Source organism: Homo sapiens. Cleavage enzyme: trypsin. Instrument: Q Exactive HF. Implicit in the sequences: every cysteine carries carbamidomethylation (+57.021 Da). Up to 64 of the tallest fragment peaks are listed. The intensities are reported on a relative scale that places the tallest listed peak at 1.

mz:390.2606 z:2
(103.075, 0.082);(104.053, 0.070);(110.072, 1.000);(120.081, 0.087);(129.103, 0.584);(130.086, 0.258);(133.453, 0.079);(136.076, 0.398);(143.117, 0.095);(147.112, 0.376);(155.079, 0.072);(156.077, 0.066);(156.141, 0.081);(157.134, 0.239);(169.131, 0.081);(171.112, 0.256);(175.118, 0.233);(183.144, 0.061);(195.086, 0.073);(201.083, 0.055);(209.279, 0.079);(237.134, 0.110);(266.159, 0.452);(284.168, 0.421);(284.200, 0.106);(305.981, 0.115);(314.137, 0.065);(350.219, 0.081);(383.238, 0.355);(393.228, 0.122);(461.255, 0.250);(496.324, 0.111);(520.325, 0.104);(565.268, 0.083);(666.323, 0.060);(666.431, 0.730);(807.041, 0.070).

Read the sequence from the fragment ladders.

Charge 2+ and m/z 390.2606 put the neutral mass of the precursor at 778.507 Da.

y series, C-terminal end first, starting from the mass of water plus a proton (19.018):
y1 147.112: +128.094 = K
y2 284.168: +137.056 = H
y3 383.238: +99.070 = V
y4 496.324: +113.086 = L/I
y6 666.431: +170.107 = a gap that fits A + V, or G + L/I (order open)
Last y ion to whole peptide (MH+): 113.08 = L/I

Beginning at a proton (1.007), read the b ions from the N-terminus:
b2 171.112: +170.105 = a gap that fits A + V, or G + L/I (order open)
b3 284.200: +113.088 = L/I

Between the cleavages of b 171.112 and y 666.431, by the precursor mass: 57.02 = G

This spectrum was matched to IGLIVHK, which has a computed mass of 778.507 Da. The steps do not tell L from I, so the letters chosen there are not shown by the ladders.

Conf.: confident, 99%
Explained peaks: {"y1": 147.112, "y2": 284.168, "y3": 383.238, "y4": 496.324, "y6": 666.431, "b2": 171.112, "b3": 284.200, "y1-H2O": 129.103, "y1-NH3": 130.086, "y2-H2O": 266.159, "a2": 143.117, "int. VH": 237.134, "int. IVH": 350.219, "imm(H)": 110.072}